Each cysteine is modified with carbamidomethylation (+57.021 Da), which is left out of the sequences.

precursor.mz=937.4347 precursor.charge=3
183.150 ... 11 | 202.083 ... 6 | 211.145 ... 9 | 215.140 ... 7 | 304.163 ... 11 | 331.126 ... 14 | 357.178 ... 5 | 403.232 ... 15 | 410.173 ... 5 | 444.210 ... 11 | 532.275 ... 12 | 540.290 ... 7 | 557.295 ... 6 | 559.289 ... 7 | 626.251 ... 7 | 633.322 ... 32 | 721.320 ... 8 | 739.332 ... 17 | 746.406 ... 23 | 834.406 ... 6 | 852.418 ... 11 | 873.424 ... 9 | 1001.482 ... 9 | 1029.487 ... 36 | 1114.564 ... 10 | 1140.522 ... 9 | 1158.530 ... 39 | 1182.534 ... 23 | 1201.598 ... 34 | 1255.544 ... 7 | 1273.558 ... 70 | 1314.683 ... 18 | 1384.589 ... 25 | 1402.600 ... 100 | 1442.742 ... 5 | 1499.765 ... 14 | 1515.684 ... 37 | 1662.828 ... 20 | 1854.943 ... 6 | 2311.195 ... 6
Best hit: LTDDFFISNELIEDEN(-17.03)GELTEVER
Assignment confidence: favoured
Could also be: none
Measured neutral mass: 2809.282 Da
Ion assignments: 304.16 is y_2 | 403.23 is y_3 | 532.28 is y_4 | 633.32 is y_5 | 746.41 is y_6 | 1029.49 is y_9 | 1158.53 is y_10 | 1273.56 is y_11 | 1402.60 is y_12 | 1515.68 is y_13 | 215.14 is b_2 | 739.33 is b_6 | 852.42 is b_7 | 1182.53 is b_10 | 1140.52 is y_10-H2O | 1255.54 is y_11-H2O | 1384.59 is y_12-H2O | 721.32 is b_6-H2O | 834.41 is b_7-H2O | 202.08 is int(SN) | 331.13 is int(SNE) | 357.18 is int(NEL) | 410.17 is int(DFF) | 444.21 is int(ISNE)

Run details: Organism(s): Saccharomyces cerevisiae. Conditions of this sample: material: affinity pull-down eluate. Digestion protease: trypsin. The mass spectrometer used for acquisition was Orbitrap Fusion Lumos. The software merged each recognised isotope cluster into one peak at charge 1.